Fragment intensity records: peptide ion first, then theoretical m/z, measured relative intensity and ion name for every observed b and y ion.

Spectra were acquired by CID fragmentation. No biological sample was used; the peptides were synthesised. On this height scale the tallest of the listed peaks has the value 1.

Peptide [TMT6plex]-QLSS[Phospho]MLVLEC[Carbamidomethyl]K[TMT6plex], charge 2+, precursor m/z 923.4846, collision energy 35
778.433   1.00 y4, 1121.626   0.71 y7, 877.501   0.62 y5, 536.306   0.54 y2, 1068.536   0.44 b7,
665.349   0.41 y3, 471.313   0.37 b2, 990.586   0.32 y6, 358.229   0.31 b1, 558.345   0.26 b3,
969.468   0.26 b6, 376.276   0.20 y1, 1181.620   0.20 b8, 1310.663   0.20 b9, 856.384   0.19 b5,
1488.740   0.11 y10, 1375.656   0.09 y9, 1288.624   0.08 y8, 1470.693   0.06 b10, 725.343   0.03 b4,
744.874   0.02 y10^2

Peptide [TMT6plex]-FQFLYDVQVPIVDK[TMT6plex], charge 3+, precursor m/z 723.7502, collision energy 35
800.508   1.00 y5, 400.758   0.38 y5^2, 702.900   0.25 y10^2, 491.303   0.18 y2, 590.371   0.18 y3,
1369.735   0.18 b9, 376.276   0.16 y1, 450.292   0.10 y6^2, 703.455   0.10 y4, 765.450   0.10 b4,
1043.540   0.10 b6, 899.576   0.08 y6, 377.239   0.07 b1, 652.366   0.07 b3, 928.513   0.05 b5,
1142.608   0.05 b7, 505.297   0.03 b2, 759.442   0.03 y11^2, 1027.635   0.03 y7, 1270.667   0.03 b8,
514.321   0.02 y7^2, 621.369   0.02 y9^2, 832.977   0.02 y12^2

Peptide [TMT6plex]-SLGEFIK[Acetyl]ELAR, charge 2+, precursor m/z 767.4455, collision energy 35
1104.605   1.00 y9, 616.350   0.87 b4, 876.503   0.83 b6, 1175.651   0.81 b8, 918.541   0.78 y7,
1217.689   0.63 y10, 1046.608   0.45 b7, 317.202   0.33 b1, 1359.772   0.33 b10, 359.240   0.30 y3,
658.388   0.30 y5, 1288.735   0.30 b9, 430.286   0.25 b2, 1047.583   0.25 y8, 588.329   0.24 b8^2,
487.308   0.17 b3, 771.472   0.17 y6, 524.295   0.16 y8^2, 488.283   0.11 y4, 246.156   0.02 y2,
459.774   0.01 y7^2, 644.871   0.01 b9^2

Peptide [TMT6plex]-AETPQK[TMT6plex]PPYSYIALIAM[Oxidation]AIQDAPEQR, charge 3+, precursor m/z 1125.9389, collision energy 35
1424.272   1.00 b22^2, 1009.572   0.86 b14^2, 1388.753   0.63 b21^2, 1066.114   0.61 b15^2, 953.030   0.39 b13^2,
1101.632   0.39 b16^2, 600.310   0.35 y5, 529.273   0.33 y4, 1245.589   0.29 y11, 1210.720   0.27 b7,
1174.552   0.24 y10, 917.511   0.22 b12^2, 953.491   0.22 y17^2, 1027.517   0.18 y9, 843.396   0.16 y7,
860.969   0.16 b11^2, 956.480   0.16 y8, 1083.549   0.16 y19^2, 1113.667   0.16 b6, 1267.211   0.16 b19^2,
1331.240   0.14 b20^2, 1358.673   0.14 y12, 1423.260   0.14 y23^2, 715.337   0.12 y6, 1538.305   0.10 y25^2,
1542.794   0.10 y14, 1601.349   0.10 b25^2, 531.298   0.08 b3, 557.337   0.06 b6^2, 779.438   0.06 b10^2,
1035.022   0.06 y18^2, 1471.757   0.06 y13, 1472.798   0.06 b23^2, 1473.783   0.06 y24^2, 1537.320   0.06 b24^2,
430.250   0.04 b2, 735.922   0.04 b9^2, 756.409   0.04 b5, 1310.704   0.04 y21^2, 1655.879   0.04 y15,
1834.015   0.04 b12, 1905.974   0.04 y17, 605.863   0.02 b7^2, 736.382   0.02 y13^2, 1307.772   0.02 b8,
1374.733   0.02 y22^2, 1470.836   0.02 b9, 1720.931   0.02 b11, 1818.942   0.02 y16, 1905.052   0.02 b13

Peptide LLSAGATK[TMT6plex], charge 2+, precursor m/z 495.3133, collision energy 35
477.323   1.00 y2, 382.229   0.44 y6^2, 376.276   0.35 y1, 605.382   0.34 y4, 763.451   0.20 y6,
676.419   0.16 y5, 513.303   0.15 b6, 548.361   0.15 y3, 227.175   0.12 b2, 314.207   0.10 b3,
385.245   0.09 b4, 614.351   0.09 b7, 338.713   0.08 y5^2, 442.266   0.07 b5, 438.771   0.04 y7^2,
303.195   0.02 y4^2

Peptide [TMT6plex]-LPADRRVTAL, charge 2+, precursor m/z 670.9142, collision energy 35
626.371   1.00 b4, 715.457   0.81 y6, 605.367   0.39 b9^2, 343.254   0.20 b1, 998.574   0.09 y9,
499.791   0.08 y9^2, 559.356   0.07 y5, 469.790   0.04 b6^2, 938.573   0.04 b6, 569.848   0.03 b8^2,
358.232   0.02 y6^2, 440.307   0.02 b2, 511.344   0.02 b3, 519.325   0.02 b7^2, 782.472   0.02 b5

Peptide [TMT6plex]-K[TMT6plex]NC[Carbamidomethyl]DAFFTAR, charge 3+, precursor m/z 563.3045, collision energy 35
488.768   1.00 b4^2, 712.378   0.65 y6, 597.821   0.33 b6^2, 671.355   0.31 b7^2, 721.879   0.28 b8^2,
524.286   0.20 b5^2, 757.397   0.17 b9^2, 701.471   0.09 b2, 175.119   0.06 y1, 351.239   0.06 b2^2,
641.341   0.06 y5, 431.254   0.04 b3^2, 294.218   0.03 b1^2, 551.243   0.03 y9^2, 587.428   0.03 b1,
827.405   0.03 y7, 1101.478   0.03 y9, 494.272   0.02 y4, 987.435   0.02 y8

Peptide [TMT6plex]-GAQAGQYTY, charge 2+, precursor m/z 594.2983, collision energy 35
905.468   1.00 b7, 742.405   0.82 b6, 283.129   0.50 y2, 446.192   0.50 y3, 486.287   0.27 b3,
557.324   0.18 b4, 702.309   0.18 y6, 1006.516   0.18 b8, 182.081   0.09 y1, 574.251   0.09 y4,
614.346   0.09 b5, 631.272   0.09 y5

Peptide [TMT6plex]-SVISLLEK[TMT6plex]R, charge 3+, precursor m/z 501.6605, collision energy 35
266.692   1.00 y2^2, 664.931   0.42 b8^2, 971.597   0.24 b7, 487.813   0.19 y6^2, 729.471   0.17 b5,
616.387   0.12 b4, 175.119   0.08 y1, 416.271   0.08 b2, 529.355   0.08 b3, 544.355   0.07 y7^2,
842.555   0.07 b6, 593.890   0.06 y8^2, 387.755   0.05 y4^2, 444.297   0.03 y5^2, 317.202   0.02 b1,
532.377   0.02 y2, 661.419   0.02 y3, 774.503   0.01 y4

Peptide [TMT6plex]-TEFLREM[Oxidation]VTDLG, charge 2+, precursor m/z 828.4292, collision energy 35
734.371   1.00 b10^2, 790.913   0.14 b11^2, 676.858   0.08 b9^2, 460.260   0.06 b2, 720.413   0.03 b4,
1196.598   0.03 y10, 503.282   0.02 b6^2, 576.800   0.02 b7^2, 607.329   0.02 b3, 626.334   0.02 b8^2,
876.514   0.02 b5, 1005.557   0.02 b6, 331.218   0.01 b1, 936.445   0.01 y8

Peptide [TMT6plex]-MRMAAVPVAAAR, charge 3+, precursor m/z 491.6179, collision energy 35
584.352   1.00 y6, 578.830   0.75 b9^2, 614.349   0.70 b10^2, 445.251   0.49 b6^2, 649.867   0.42 b11^2,
543.312   0.39 b8^2, 388.230   0.37 y4, 395.717   0.25 b5^2, 292.679   0.24 y6^2, 889.495   0.19 b6,
259.160   0.18 b2^2, 175.119   0.13 y1, 790.427   0.10 b5, 360.198   0.09 b4^2, 487.299   0.09 y5,
478.771   0.07 y10^2, 683.420   0.07 y7, 825.494   0.07 y9, 754.457   0.06 y8, 317.193   0.04 y3,
324.680   0.04 b3^2, 493.777   0.04 b7^2, 956.535   0.04 y10, 342.214   0.03 y7^2, 361.211   0.03 b1,
377.732   0.03 y8^2, 413.251   0.03 y9^2, 556.821   0.03 y11^2, 648.352   0.03 b3, 719.389   0.03 b4,
246.156   0.01 y2